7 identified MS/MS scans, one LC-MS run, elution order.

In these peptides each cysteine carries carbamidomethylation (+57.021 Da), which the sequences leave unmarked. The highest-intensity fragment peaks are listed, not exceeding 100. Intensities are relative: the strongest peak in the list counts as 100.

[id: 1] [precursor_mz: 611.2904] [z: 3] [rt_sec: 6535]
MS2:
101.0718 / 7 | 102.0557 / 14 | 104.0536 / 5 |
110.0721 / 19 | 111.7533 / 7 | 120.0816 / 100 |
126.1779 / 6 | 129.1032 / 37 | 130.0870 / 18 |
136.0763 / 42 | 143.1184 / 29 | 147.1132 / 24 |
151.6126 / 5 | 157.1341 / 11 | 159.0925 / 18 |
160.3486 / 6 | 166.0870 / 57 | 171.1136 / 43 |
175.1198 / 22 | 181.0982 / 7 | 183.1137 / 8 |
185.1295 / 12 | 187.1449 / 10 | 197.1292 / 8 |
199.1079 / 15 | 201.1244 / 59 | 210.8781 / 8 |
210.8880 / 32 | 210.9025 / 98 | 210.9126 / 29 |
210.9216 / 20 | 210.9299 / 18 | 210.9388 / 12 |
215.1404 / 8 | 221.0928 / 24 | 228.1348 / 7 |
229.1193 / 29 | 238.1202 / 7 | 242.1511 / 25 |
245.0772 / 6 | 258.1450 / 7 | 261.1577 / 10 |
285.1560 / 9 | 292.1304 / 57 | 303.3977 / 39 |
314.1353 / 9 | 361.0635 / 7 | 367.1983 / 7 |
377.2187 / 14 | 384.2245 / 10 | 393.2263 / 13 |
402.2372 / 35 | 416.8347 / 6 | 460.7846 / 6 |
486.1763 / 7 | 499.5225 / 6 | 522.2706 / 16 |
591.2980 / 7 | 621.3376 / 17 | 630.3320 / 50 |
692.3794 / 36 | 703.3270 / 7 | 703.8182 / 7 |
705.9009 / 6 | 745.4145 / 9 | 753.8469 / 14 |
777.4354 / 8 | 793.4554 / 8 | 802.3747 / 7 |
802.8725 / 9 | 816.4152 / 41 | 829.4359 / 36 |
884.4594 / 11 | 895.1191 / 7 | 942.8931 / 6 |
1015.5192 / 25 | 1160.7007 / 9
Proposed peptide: VEPTDGSMWHAVEFAR - 99%
Residues the ladder does not order: V1-E2, D5-M8, F14-A15
Fragment assignments: 102.0557 = imm(E), 104.0536 = imm(M), 110.0721 = imm(H), 120.0816 = imm(F), 159.0925 = imm(W), 175.1198 = y1, 201.1244 = a2, 229.1193 = b2, 314.1353 = internal PTD, 393.2263 = y3, 522.2706 = y4, 621.3376 = y5, 692.3794 = y6, 703.3270 = y12²⁺, 753.8469 = y13²⁺, 802.3747 = y14²⁺, 802.8725 = y14²⁺+i, 829.4359 = y7, 1015.5192 = y8
Further peaks fit a co-eluting peptide: YGAIWPMPTGK (2+, m/z 610.81): 147.1132 = y1, 221.0928 = b2, 292.1304 = b3, 402.2372 = y4, 591.2980 = b5, 630.3320 = y6, 816.4152 = y7

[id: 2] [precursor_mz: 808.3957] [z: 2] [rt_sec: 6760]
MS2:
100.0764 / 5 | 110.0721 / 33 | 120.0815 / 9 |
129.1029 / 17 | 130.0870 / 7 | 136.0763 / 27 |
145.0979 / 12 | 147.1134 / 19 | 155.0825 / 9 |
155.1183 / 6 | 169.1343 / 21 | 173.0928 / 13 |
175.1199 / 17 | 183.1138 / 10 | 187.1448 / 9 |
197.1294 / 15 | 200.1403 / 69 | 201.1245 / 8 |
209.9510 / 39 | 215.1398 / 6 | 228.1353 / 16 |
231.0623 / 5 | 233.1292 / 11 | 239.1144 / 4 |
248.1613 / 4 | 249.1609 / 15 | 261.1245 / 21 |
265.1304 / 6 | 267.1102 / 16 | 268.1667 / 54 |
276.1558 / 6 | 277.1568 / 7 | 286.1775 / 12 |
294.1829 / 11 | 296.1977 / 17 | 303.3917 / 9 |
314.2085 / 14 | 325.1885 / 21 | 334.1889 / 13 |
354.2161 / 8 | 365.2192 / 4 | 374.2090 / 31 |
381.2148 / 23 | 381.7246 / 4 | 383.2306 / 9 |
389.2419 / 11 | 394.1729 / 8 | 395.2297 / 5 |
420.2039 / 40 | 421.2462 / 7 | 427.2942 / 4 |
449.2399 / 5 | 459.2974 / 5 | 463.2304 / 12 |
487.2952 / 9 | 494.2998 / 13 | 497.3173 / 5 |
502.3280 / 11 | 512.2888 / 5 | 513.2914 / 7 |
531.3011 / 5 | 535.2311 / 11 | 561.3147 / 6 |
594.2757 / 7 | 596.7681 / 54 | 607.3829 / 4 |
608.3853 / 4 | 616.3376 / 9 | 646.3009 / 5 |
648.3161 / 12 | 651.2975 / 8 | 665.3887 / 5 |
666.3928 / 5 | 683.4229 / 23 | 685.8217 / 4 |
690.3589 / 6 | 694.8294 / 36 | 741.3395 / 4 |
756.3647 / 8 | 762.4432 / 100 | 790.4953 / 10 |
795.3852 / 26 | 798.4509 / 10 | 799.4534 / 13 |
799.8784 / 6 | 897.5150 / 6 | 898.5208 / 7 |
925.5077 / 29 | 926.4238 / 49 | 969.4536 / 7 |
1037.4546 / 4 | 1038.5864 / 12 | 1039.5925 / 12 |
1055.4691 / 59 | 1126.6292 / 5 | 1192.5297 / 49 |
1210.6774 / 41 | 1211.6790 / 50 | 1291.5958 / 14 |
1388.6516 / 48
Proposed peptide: NLPVHEMFLDMNR - 99%
Residues the ladder does not order: N1-L2, M11-N12
Fragment assignments: 110.0721 = imm(H), 120.0815 = imm(F), 175.1199 = y1, 200.1403 = a2, 228.1353 = b2, 325.1885 = b3, 334.1889 = internal PVH, 420.2039 = y3, 463.2304 = internal PVHE, 535.2311 = y4, 561.3147 = b5, 594.2757 = internal PVHEM, 596.7681 = y9²⁺, 646.3009 = y10²⁺, 648.3161 = y5, 685.8217 = y11-H2O²⁺, 690.3589 = b6, 694.8294 = y11²⁺, 741.3395 = internal PVHEMF, 795.3852 = y6, 799.8784 = p-NH3²⁺, 926.4238 = y7, 1037.4546 = y8-H2O, 1055.4691 = y8, 1192.5297 = y9, 1291.5958 = y10, 1388.6516 = y11

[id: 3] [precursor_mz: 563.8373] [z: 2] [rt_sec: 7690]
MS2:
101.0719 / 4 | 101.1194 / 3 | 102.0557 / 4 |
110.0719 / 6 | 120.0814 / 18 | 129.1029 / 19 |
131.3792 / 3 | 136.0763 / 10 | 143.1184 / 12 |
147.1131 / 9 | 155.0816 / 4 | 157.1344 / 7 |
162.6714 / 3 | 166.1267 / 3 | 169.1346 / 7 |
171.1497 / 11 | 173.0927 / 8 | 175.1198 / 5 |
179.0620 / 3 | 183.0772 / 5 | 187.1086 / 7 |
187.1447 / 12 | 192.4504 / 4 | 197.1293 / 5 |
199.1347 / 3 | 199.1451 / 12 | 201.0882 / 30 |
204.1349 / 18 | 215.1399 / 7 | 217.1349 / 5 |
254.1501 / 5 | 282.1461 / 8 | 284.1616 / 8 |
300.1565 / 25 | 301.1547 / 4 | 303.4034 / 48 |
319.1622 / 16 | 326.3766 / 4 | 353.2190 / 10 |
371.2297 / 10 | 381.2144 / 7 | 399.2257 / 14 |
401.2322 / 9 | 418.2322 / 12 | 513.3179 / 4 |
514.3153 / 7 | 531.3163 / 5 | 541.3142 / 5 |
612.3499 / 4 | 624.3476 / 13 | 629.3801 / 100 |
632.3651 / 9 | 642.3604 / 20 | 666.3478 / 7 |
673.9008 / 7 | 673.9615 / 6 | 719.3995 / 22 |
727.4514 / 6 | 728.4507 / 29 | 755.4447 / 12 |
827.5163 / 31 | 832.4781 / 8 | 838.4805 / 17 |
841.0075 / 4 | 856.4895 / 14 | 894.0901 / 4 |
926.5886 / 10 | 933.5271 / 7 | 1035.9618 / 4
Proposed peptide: EAVVVPFRIP - 90%
Residues the ladder does not order: E1-A2, P6-P10
Fragment assignments: 102.0557 = a1, 120.0814 = imm(F), 173.0927 = a2, 183.0772 = b2-H2O, 201.0882 = b2, 282.1461 = b3-H2O, 300.1565 = b3, 371.2297 = a4, 381.2144 = b4-H2O, 399.2257 = b4, 401.2322 = internal PFR, 514.3153 = y4-H2O, 612.3499 = y5-NH3, 629.3801 = y5, 728.4507 = y6, 827.5163 = y7, 926.5886 = y8
Further peaks fit a co-eluting peptide: LRDGVTLTLSTLVDGK (3+, m/z 563.33): 147.1131 = y1, 204.1349 = y2, 319.1622 = y3, 418.2322 = y4, 531.3163 = y5, 541.3142 = b5, 632.3651 = y6, 642.3604 = b6, 719.3995 = y7, 755.4447 = b7, 832.4781 = y8, 856.4895 = b8, 933.5271 = y9

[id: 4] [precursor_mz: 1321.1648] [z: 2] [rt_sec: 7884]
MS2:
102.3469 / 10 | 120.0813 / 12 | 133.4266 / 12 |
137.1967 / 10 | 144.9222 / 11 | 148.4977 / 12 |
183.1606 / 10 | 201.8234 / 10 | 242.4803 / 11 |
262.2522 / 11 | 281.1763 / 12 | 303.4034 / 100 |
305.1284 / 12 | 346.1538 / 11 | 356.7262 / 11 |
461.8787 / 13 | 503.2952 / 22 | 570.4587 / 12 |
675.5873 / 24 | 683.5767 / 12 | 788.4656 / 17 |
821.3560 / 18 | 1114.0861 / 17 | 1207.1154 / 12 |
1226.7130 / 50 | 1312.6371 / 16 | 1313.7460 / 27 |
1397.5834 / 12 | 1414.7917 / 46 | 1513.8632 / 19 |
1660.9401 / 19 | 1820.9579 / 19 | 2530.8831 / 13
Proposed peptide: NDANPATHCFVTSPELVTALSIAGR - 90%
Residues the ladder does not order: N1-N4, P5-H8, P14-V17, T18-L20, S21-R25
Fragment assignments: 120.0813 = imm(F), 503.2952 = y5, 788.4656 = y8, 821.3560 = b8, 1114.0861 = y21²⁺, 1226.7130 = y12, 1312.6371 = p-NH3²⁺, 1313.7460 = y13, 1397.5834 = b13-H2O, 1414.7917 = y14, 1513.8632 = y15, 1660.9401 = y16, 1820.9579 = y17

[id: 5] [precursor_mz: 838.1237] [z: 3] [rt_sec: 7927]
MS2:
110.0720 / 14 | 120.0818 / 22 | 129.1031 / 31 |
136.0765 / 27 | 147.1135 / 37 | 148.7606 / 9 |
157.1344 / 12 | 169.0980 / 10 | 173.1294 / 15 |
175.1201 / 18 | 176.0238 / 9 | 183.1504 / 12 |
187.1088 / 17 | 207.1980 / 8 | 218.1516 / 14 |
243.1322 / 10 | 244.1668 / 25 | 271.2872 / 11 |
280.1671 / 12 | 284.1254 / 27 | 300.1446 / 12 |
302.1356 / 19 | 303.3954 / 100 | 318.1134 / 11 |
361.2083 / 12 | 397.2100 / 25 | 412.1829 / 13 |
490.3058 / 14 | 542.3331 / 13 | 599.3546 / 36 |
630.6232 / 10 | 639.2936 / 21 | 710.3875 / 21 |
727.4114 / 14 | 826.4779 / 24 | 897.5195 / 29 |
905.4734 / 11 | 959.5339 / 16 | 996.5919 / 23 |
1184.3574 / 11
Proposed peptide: DVSIEFLTPADQSLVAVQGPQVAK - 90%
Residues the ladder does not order: D1-S3, I4-T8, P9-L14, P20-V22
Fragment assignments: 120.0818 = imm(F), 129.1031 = y1-H2O, 147.1135 = y1, 169.0980 = internal PA, 187.1088 = a2, 218.1516 = y2, 284.1254 = b3-H2O, 302.1356 = b3, 397.2100 = b4-H2O, 412.1829 = internal PADQ, 542.3331 = y5, 599.3546 = y6, 710.3875 = y7-NH3, 727.4114 = y7, 826.4779 = y8, 897.5195 = y9, 905.4734 = b8, 996.5919 = y10

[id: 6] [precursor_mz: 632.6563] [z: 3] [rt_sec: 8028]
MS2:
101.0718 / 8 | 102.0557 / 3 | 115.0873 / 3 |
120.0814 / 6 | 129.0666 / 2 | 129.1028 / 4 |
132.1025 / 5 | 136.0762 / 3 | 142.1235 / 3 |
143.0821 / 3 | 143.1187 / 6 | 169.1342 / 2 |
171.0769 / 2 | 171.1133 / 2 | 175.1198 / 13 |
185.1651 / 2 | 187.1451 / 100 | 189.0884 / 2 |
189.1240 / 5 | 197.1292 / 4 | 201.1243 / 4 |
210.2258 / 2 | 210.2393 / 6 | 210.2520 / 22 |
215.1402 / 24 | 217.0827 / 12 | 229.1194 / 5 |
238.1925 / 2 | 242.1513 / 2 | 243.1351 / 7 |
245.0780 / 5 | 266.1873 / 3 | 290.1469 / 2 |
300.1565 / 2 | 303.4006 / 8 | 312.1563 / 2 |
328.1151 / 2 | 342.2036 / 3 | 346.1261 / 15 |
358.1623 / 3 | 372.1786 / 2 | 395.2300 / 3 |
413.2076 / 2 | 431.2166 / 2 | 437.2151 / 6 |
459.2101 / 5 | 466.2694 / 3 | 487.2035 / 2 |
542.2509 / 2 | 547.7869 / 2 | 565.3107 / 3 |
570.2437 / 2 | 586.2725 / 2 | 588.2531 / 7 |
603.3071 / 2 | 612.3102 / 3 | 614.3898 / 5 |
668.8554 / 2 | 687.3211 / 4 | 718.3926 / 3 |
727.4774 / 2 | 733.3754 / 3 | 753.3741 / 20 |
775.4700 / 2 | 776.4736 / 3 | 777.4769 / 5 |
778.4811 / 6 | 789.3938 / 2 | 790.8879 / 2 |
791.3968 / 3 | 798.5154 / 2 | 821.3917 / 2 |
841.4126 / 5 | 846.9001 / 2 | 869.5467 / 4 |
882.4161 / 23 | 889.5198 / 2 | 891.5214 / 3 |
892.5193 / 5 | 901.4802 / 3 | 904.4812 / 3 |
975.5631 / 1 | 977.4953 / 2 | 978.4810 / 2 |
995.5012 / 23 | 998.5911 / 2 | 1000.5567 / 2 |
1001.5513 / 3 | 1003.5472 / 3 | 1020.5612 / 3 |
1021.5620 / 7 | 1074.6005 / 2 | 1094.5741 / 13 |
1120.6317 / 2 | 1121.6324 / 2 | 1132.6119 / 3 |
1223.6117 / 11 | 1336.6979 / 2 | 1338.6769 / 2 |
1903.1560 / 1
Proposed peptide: TLTDELEVIEGMKFDR - 99%
Residues the ladder does not order: T1-L2, G11-M12
Fragment assignments: 102.0557 = imm(E), 120.0814 = imm(F), 175.1198 = y1, 187.1451 = a2, 189.0884 = internal TD-CO, 197.1292 = b2-H2O, 201.1243 = internal EV-CO, 215.1402 = b2, 217.0827 = internal TD, 229.1194 = internal EV, 243.1351 = internal EL, 245.0780 = internal DE, 290.1469 = y2, 300.1565 = internal IEG, 328.1151 = internal TDE-H2O, 342.2036 = internal LEV, 346.1261 = internal TDE, 358.1623 = internal DEL, 372.1786 = internal ELE, 413.2076 = b4-H2O, 431.2166 = b4, 437.2151 = y3, 459.2101 = internal LTDE, 487.2035 = internal DELE, 542.2509 = b5-H2O, 547.7869 = y9²⁺, 565.3107 = y4, 603.3071 = y10-H2O²⁺, 612.3102 = y10²⁺, 668.8554 = y11²⁺, 733.3754 = y12²⁺, 753.3741 = y6, 790.8879 = y13²⁺, 791.3968 = y13²⁺+i, 841.4126 = y14²⁺, 882.4161 = y7, 977.4953 = y8-H2O, 978.4810 = y8-NH3, 995.5012 = y8, 1094.5741 = y9, 1223.6117 = y10, 1336.6979 = y11

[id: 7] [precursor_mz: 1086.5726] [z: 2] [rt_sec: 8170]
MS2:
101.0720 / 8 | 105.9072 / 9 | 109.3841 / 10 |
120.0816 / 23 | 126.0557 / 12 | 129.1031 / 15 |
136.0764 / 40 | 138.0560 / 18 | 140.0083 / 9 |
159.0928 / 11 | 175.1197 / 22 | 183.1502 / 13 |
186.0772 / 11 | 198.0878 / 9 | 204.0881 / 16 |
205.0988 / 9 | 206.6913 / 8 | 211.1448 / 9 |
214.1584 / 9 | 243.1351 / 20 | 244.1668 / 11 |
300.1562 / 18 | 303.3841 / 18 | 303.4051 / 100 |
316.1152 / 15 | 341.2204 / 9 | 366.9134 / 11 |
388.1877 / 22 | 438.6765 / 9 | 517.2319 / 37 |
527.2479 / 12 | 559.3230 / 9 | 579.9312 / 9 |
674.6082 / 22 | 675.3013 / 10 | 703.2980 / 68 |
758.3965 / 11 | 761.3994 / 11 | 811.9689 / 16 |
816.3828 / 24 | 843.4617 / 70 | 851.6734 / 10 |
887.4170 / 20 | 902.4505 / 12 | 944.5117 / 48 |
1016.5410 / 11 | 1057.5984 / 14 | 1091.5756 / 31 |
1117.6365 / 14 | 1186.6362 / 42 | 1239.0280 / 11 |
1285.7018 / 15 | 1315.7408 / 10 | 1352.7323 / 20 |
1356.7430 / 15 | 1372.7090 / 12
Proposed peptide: (-17.03)-QYLEGELAVELTPQGTLAEK - 90%
Residues the ladder does not order: Q1-L3, G5-E6, P13-K20
Fragment assignments: 101.0720 = imm(Q), 129.1031 = y1-H2O, 136.0764 = imm(Y), 300.1562 = internal LEG, 316.1152 = internal EGE, 388.1877 = b3, 517.2319 = b4, 675.3013 = a6, 703.2980 = b6, 816.3828 = b7, 843.4617 = y8, 887.4170 = b8, 944.5117 = y9, 1057.5984 = y10, 1186.6362 = y11, 1285.7018 = y12, 1356.7430 = y13

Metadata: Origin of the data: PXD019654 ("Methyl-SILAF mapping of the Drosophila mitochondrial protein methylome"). Sample source (organism): Drosophila melanogaster. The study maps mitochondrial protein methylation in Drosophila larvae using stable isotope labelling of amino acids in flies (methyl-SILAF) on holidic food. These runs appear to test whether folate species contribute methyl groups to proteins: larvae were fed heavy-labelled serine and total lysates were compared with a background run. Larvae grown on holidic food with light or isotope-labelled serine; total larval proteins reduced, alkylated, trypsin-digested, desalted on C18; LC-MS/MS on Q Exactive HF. Peptides were produced with trypsin as the protease. The spectra were recorded with HCD fragmentation.